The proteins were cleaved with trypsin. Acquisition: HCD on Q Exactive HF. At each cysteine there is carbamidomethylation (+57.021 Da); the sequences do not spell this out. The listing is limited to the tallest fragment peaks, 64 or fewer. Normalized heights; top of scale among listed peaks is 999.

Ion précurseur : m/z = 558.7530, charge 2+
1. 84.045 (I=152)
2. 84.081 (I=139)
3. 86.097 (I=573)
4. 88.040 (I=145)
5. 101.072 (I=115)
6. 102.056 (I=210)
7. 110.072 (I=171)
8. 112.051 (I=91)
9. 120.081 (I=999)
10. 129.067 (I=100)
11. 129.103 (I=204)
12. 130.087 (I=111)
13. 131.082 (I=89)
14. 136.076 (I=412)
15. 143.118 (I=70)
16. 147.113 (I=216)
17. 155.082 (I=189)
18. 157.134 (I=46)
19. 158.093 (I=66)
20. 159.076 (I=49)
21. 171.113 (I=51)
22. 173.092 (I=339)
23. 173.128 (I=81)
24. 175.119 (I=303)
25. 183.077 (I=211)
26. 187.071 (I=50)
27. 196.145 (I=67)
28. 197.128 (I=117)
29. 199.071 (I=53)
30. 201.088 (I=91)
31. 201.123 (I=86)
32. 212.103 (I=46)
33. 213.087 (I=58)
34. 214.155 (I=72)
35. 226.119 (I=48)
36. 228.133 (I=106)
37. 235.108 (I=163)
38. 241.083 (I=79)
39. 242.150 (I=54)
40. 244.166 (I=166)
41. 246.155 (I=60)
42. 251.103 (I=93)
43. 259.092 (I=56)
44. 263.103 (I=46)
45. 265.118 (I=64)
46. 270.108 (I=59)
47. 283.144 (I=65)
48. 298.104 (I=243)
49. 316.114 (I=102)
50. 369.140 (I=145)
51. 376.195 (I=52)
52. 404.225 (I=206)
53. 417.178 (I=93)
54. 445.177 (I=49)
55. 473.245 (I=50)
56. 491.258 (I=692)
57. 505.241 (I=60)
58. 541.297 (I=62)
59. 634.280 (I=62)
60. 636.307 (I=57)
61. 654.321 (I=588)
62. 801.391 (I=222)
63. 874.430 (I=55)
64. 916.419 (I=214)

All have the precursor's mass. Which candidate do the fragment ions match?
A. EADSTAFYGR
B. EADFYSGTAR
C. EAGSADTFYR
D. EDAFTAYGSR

B

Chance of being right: 99%
Annotation: 84.045 [imm E-H2O], 88.040 [imm D], 102.056 [a1], 120.081 [imm F], 131.082 [int(GT-CO)], 136.076 [imm Y], 158.093 [y1-NH3], 159.076 [int(GT)], 173.092 [a2], 175.119 [y1], 183.077 [b2-H2O], 187.071 [int(AD)], 201.088 [b2], 235.108 [int(DF-CO)], 246.155 [y2], 251.103 [int(YS)], 263.103 [int(DF)], 298.104 [b3-H2O], 316.114 [b3], 404.225 [y4], 445.177 [b4-H2O], 473.245 [y5-H2O], 491.258 [y5], 636.307 [y6-H2O], 654.321 [y6], 801.391 [y7], 916.419 [y8]